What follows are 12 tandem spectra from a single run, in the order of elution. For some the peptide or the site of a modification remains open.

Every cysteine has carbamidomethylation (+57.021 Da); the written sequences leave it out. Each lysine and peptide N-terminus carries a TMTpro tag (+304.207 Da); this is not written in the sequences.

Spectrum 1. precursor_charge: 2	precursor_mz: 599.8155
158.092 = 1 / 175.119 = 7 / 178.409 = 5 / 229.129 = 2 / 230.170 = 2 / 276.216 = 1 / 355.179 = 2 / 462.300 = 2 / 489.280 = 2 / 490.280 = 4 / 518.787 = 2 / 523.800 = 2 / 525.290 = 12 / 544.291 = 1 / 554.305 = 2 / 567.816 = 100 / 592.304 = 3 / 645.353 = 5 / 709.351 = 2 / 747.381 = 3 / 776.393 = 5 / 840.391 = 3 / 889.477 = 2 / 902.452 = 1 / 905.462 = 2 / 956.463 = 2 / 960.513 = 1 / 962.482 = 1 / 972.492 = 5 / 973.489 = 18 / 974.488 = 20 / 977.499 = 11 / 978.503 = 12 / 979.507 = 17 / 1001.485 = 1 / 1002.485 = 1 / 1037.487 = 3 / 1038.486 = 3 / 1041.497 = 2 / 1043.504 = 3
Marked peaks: 175.12 [y1 +R], 490.28 [y4 +MIA], 747.38 [y6 +QE], 709.35 [b3 +M(+15.99)QE], 840.39 [b4 +M], 158.09 [y1-NH3], 229.13 [y2-NH3], 645.35 [b3-CH4SO], 776.39 [b4-CH4SO], 889.48 [b5-CH4SO], 960.51 [b6-CH4SO], 567.82 [precursor-CH4SO^2+]
Proposed peptides: {"M(+15.99)QEMIAR": "90%"}
Residues the ladder does not order: Q2-E3, I5-A6

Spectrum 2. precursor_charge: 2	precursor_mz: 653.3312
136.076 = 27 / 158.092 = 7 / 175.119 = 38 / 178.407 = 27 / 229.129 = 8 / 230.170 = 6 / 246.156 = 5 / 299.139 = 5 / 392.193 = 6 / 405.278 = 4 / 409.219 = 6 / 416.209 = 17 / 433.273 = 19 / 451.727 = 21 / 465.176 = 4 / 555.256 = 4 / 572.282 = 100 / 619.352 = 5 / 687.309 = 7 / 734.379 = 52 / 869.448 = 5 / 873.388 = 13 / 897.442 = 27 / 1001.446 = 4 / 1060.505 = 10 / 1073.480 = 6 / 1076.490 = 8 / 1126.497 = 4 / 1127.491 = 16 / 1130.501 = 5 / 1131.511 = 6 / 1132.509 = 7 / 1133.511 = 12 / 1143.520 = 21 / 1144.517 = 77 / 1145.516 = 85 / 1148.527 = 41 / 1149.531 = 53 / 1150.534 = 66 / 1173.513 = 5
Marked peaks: 175.12 [y1 +R], 246.16 [y2 +A], 409.22 [y3 +Y], 572.28 [y4 +Y], 687.31 [y5 +D], 873.39 [y6 +W], 433.27 [b1 +Q], 619.35 [b2 +W], 734.38 [b3 +D], 897.44 [b4 +Y], 1060.51 [b5 +Y], 158.09 [y1-NH3], 229.13 [y2-NH3], 392.19 [y3-NH3], 555.26 [y4-NH3], 405.28 [a1], 869.45 [a4], 465.18 [internal WDY], 136.08 [immonium Y]
Proposed peptides: {"QWDYYAR": "99%"}
Residues the ladder does not order: none

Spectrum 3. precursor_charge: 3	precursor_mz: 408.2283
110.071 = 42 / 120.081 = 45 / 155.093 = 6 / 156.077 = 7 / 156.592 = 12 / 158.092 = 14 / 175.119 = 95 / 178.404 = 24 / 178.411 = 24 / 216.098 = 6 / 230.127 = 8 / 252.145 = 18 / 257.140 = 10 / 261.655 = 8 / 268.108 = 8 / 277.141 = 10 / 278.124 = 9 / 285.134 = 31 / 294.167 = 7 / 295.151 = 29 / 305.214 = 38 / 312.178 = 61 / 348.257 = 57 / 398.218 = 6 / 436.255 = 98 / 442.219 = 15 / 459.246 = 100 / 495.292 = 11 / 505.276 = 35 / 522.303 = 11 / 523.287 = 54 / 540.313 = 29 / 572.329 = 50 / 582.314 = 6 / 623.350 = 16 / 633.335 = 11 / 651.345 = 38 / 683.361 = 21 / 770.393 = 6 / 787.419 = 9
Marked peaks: 175.12 [y1 +R], 312.18 [y2 +H], 156.59 [y2^2+], 459.25 [y3 +F], 230.13 [y3^2+], 572.33 [y4 +L], 787.42 [y6 +SQ], 436.26 [b1 +M], 523.29 [b2 +S], 651.35 [b3 +Q], 158.09 [y1-NH3], 294.17 [y2-H2O], 295.15 [y2-NH3], 442.22 [y3-NH3], 683.36 [y5-NH3], 770.39 [y6-NH3], 505.28 [b2-H2O], 633.34 [b3-H2O], 495.29 [a2], 623.35 [a3], 216.10 [internal SQ], 257.14 [internal FH-CO], 285.13 [internal FH], 398.22 [internal LFH], 110.07 [immonium H], 120.08 [immonium F], 305.21 [tag ion]
Proposed peptides: {"MSQLFHR": "99%"}
Residues the ladder does not order: none

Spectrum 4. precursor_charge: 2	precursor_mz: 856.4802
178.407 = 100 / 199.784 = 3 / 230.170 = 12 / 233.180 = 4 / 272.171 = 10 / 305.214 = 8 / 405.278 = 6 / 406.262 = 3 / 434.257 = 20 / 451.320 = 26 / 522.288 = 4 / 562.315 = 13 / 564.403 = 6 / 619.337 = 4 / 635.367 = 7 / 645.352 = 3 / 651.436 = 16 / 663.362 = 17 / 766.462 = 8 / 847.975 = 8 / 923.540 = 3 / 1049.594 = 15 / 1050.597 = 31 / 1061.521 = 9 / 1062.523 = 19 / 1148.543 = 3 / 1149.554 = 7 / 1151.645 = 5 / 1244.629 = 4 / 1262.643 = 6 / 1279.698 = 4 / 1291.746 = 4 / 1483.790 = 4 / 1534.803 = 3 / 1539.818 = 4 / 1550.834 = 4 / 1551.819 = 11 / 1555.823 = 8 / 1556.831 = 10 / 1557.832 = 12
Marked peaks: 451.32 [y1 +K], 564.40 [y2 +I], 651.44 [y3 +S], 766.46 [y4 +D], 1049.59 [y6 +PW], 434.26 [b1 +E], 562.32 [b2 +Q], 663.36 [b3 +T], 1061.52 [b6 +PWD], 1148.54 [b7 +S], 645.35 [b3-H2O], 406.26 [a1], 635.37 [a3], 305.21 [tag ion]
Proposed peptides: {"EQTPWDSIK": "99%"}
Residues the ladder does not order: P4-W5

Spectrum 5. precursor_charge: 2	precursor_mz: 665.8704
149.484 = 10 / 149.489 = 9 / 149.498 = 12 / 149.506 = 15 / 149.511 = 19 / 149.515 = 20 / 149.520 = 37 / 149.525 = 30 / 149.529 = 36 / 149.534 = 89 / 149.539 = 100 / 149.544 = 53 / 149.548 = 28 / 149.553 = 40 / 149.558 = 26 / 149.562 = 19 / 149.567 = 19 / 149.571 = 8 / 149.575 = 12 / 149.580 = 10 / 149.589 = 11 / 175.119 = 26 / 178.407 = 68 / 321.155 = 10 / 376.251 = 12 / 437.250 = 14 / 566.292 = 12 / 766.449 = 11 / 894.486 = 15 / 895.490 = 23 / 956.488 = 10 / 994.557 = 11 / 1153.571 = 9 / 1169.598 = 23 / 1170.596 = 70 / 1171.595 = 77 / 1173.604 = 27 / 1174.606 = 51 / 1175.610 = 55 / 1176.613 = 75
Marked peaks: 175.12 [y1 +R], 437.25 [y3 +VY], 566.29 [y4 +E], 376.25 [b1 +A], 894.49 [b5], 321.16 [y2-NH3]
Proposed peptides: {"AIFEEVYR": "90%"}
Residues the ladder does not order: I2-E4, V6-Y7

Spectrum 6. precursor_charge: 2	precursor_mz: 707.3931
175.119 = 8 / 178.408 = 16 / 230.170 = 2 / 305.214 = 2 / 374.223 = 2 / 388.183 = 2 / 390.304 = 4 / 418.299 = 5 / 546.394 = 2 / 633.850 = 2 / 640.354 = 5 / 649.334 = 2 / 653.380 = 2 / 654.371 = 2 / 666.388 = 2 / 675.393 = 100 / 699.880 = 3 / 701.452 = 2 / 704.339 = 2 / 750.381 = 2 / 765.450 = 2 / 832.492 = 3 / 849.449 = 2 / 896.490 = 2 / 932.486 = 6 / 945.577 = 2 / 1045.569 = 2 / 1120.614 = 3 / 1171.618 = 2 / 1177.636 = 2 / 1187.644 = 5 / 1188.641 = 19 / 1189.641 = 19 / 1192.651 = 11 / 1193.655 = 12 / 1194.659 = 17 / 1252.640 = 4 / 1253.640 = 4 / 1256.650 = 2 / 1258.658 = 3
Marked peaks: 175.12 [y1 +R], 649.33 [y5], 750.38 [y6 +T], 849.45 [y7 +V], 418.30 [b1 +L], 765.45 [b4 +M(+15.99)VT], 896.49 [b5 +M], 388.18 [y3-NH3], 932.49 [y8-CH4SO], 701.45 [b4-CH4SO], 832.49 [b5-CH4SO], 945.58 [b6-CH4SO], 390.30 [a1], 675.39 [precursor-CH4SO^2+], 305.21 [tag ion]
Proposed peptides: {"LM(+15.99)VTMLTER": "90%"}
Residues the ladder does not order: L6-E8

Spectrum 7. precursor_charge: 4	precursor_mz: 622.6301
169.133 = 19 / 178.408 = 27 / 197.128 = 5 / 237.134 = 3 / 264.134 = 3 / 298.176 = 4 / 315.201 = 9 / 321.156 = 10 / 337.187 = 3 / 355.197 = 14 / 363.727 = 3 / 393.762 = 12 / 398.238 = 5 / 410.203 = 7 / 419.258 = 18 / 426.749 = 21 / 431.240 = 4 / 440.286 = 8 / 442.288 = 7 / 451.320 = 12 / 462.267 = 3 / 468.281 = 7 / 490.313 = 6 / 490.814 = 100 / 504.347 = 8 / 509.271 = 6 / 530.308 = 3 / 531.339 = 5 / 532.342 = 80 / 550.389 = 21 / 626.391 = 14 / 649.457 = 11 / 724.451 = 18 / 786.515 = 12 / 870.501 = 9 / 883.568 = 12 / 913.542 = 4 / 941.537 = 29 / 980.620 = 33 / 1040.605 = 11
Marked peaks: 451.32 [y1 +K], 550.39 [y2 +V], 649.46 [y3 +V], 786.52 [y4 +H], 393.76 [y4^2+], 883.57 [y5 +P], 442.29 [y5^2+], 980.62 [y6 +P], 490.81 [y6^2+], 626.39 [y9^2+ +TGI], 724.45 [y11^2+ +PV], 419.26 [b1 +N], 532.34 [b2 +L], 870.50 [b6], 941.54 [b7 +A], 1040.61 [b8 +V], 504.35 [a2], 913.54 [a7], 169.13 [internal VP-CO], 197.13 [internal VP], 237.13 [internal HV], 298.18 [internal PVT], 355.20 [internal PVTG], 410.20 [internal PPSGA], 431.24 [internal PPHV], 468.28 [internal PVTGI], 509.27 [internal PPSGAV], 530.31 [internal PPHVV]
Proposed peptides: {"NLPPSGAVPVTGIPPHVVK": "99%"}
Residues the ladder does not order: P3-G6, P9-V10, T11-I13

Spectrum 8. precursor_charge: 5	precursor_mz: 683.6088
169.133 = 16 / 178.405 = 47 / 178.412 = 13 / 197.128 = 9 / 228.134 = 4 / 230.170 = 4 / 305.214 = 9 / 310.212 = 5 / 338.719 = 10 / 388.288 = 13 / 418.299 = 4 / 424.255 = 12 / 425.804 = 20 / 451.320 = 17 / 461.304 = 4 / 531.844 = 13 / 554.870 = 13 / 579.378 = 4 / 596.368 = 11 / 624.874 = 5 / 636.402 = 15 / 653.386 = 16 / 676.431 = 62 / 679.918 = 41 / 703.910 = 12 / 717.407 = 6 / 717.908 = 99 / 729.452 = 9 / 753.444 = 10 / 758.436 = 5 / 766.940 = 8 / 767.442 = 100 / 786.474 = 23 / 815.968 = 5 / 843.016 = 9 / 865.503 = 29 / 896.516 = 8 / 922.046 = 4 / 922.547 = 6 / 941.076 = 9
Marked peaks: 451.32 [y1 +K], 579.38 [y2 +Q], 676.43 [y3 +P], 338.72 [y3^2+], 554.87 [y4^2+ +K], 636.40 [y5^2+ +Y], 679.92 [y6^2+ +S], 729.45 [y7^2+ +V], 786.47 [y8^2+ +N], 843.02 [y9^2+ +L], 941.08 [y11^2+ +PV], 418.30 [b1 +L], 425.80 [b2^2+ +K], 531.84 [b4^2+ +PD], 596.37 [b5^2+ +E], 624.87 [b6^2+ +G], 653.39 [b7^2+ +G], 717.91 [b8^2+ +E], 767.44 [b9^2+ +V], 815.97 [b10^2+ +P], 865.50 [b11^2+ +V], 922.05 [b12^2+ +L], 758.44 [b9-H2O^2+], 169.13 [internal VP-CO], 197.13 [internal VP], 228.13 [internal LN], 310.21 [internal PVL], 424.26 [internal PVLN], 305.21 [tag ion], 922.55 [b12^2+ isotope]
Proposed peptides: {"LKPDEGGEVPVLNVSYKPQK": "99%"}
Residues the ladder does not order: P3-D4

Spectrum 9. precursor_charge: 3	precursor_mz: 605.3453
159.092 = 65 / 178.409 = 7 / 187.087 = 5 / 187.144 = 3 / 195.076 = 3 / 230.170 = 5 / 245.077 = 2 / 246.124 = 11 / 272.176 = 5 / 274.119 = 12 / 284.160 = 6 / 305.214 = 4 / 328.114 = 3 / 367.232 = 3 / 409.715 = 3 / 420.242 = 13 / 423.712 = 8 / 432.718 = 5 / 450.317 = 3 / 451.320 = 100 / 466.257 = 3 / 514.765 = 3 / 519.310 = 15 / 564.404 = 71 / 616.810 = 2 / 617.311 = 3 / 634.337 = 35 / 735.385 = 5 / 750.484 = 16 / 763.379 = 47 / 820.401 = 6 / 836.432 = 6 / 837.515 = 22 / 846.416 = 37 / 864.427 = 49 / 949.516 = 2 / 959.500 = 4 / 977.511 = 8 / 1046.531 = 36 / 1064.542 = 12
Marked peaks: 451.32 [y1 +K], 564.40 [y2 +I], 750.48 [y3 +W], 837.52 [y4 +S], 420.24 [b1 +D], 519.31 [b2 +V], 634.34 [b3 +D], 763.38 [b4 +E], 864.43 [b5 +T], 977.51 [b6 +I], 1064.54 [b7 +S], 367.23 [y3-NH3^2+], 846.42 [b5-H2O], 959.50 [b6-H2O], 1046.53 [b7-H2O], 735.39 [a4], 836.43 [a5], 949.52 [a6], 245.08 [internal DE], 246.12 [internal SW-CO], 274.12 [internal SW], 159.09 [immonium W], 305.21 [tag ion]
Proposed peptides: {"DVDETISWIK": "99%"}
Residues the ladder does not order: none

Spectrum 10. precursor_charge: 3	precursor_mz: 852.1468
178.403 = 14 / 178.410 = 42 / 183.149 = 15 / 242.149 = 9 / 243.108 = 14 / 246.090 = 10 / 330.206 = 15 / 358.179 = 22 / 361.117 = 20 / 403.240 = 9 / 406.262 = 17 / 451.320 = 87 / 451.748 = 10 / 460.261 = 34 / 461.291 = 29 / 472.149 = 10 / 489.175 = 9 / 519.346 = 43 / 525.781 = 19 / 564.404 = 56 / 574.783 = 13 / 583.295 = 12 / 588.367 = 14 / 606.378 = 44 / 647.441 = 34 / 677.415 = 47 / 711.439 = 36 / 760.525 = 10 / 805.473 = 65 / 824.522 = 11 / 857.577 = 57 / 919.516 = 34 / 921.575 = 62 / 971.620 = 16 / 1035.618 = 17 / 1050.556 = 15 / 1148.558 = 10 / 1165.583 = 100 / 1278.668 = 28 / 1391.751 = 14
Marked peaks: 451.32 [y1 +K], 564.40 [y2 +I], 711.44 [y3 +M(+15.99)], 824.52 [y4 +L], 921.58 [y5 +P], 461.29 [y5^2+], 1035.62 [y6 +N], 406.26 [b1 +T], 519.35 [b2 +I], 606.38 [b3 +S], 677.42 [b4 +A], 805.47 [b5 +Q], 919.52 [b6 +N], 1050.56 [b7 +M], 1165.58 [b8 +D], 1278.67 [b9 +I], 1391.75 [b10 +L], 647.44 [y3-CH4SO], 760.53 [y4-CH4SO], 857.58 [y5-CH4SO], 971.62 [y6-CH4SO], 588.37 [b3-H2O], 1148.56 [b8-NH3], 242.15 [internal LQ], 243.11 [internal QN], 246.09 [internal NM], 358.18 [internal PLM(+15.99)], 361.12 [internal NMD], 489.18 [internal QNMD]
Proposed peptides: {"TISAQNMDILQNPLM(+15.99)IK": "99%"}
Residues the ladder does not order: none

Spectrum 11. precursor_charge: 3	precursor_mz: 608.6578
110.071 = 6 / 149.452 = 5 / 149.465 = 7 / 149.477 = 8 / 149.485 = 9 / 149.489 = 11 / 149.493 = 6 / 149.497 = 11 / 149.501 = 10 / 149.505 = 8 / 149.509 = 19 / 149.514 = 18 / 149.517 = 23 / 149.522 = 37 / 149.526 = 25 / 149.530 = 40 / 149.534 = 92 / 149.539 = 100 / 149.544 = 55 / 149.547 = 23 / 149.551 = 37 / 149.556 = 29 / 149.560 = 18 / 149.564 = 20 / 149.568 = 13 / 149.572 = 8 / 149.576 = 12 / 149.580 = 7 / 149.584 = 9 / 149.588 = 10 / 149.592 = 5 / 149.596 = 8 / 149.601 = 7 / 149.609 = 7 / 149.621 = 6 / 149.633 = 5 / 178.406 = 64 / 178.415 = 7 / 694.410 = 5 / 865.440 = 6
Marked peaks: 865.44 [y7], 694.41 [b3 +LEF], 110.07 [immonium H]
Proposed peptides: {"LEFHQSVFDELR": "60%"}

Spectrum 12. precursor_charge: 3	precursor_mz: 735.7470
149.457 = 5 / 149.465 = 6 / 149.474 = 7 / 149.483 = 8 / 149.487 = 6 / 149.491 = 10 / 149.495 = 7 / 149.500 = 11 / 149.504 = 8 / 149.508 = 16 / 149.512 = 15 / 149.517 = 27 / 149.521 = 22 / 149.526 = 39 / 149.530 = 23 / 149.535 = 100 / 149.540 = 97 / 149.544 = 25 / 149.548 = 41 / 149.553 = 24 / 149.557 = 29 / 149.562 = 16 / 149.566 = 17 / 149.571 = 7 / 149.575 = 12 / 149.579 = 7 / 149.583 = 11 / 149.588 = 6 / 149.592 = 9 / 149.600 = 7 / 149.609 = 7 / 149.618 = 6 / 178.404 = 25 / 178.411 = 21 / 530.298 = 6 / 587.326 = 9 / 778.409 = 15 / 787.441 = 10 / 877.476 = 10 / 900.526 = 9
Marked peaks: 587.33 [y5], 787.44 [y7 +TV], 900.53 [y8 +L], 778.41 [b4], 877.48 [b5 +V]
Proposed peptides: {"CLAEVVTEVLTVGQVQR": "90%"}
Residues the ladder does not order: C1-E4, V6-V9, T11-V12, G13-R17

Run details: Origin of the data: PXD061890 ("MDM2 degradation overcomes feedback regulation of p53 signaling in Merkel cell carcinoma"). Sample organism: Homo sapiens. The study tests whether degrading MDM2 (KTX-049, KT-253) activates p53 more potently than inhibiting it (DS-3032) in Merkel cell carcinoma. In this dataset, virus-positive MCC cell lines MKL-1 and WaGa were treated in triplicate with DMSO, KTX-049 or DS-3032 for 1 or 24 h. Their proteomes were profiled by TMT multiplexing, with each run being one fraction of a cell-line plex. Protein digestion was performed with trypsin. Setup: Orbitrap Fusion Lumos, HCD.